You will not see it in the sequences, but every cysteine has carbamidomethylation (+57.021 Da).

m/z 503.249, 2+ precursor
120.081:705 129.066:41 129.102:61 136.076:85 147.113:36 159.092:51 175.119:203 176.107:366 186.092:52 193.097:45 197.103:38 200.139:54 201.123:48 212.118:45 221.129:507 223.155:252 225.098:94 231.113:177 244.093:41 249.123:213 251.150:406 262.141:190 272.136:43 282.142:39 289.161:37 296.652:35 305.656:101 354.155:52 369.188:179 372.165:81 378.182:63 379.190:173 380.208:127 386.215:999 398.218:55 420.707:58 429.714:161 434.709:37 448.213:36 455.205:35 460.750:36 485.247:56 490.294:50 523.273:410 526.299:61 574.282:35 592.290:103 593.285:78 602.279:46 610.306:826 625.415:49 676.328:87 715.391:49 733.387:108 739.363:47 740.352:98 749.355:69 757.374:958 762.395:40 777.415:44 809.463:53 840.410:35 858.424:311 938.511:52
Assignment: FTFSHPNR
Probability correct: 99%
Other possibilities: n/a
Chemical formula: C46H64N14O12
Calculated mass: 1004.4828 Da
Explained intensity: 72%
Cleavages seen: 7 of 7
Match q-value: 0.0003
Protein: Protein arginine N-methyltransferase 5 (PRMT5, O14744)
Interpreted peaks: 175.119 [y1], 289.161 [y2], 386.215 [y3], 523.273 [y4], 262.141 [y4++], 610.306 [y5], 305.656 [y5++], 757.374 [y6], 379.190 [y6++], 858.424 [y7], 429.714 [y7++], 249.123 [b2], 272.136 [y2-NH3], 369.188 [y3-NH3], 592.290 [y5-H2O], 593.285 [y5-NH3], 296.652 [y5-H2O++], 739.363 [y6-H2O], 740.352 [y6-NH3], 840.410 [y7-H2O], 420.707 [y7-H2O++], 231.113 [b2-H2O], 378.182 [b3-H2O], 221.129 [a2], 197.103 [int SH-CO], 225.098 [int SH], 354.155 [int FSH-H2O], 372.165 [int FSH], 120.081 [imm. F]

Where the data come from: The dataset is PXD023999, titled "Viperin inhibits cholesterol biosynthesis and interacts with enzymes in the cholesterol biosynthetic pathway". The sample analysed here came from Homo sapiens. Experimental condition: strain: HEK293T; material: cells; genotype: 3x-FLAG empty vector; treatment: anti-FLAG pull-down; extract: anti-FLAG immunoprecipitation. The protein sample was treated with trypsin for digestion. The instrument in this experiment was Orbitrap Fusion; ions were fragmented by HCD.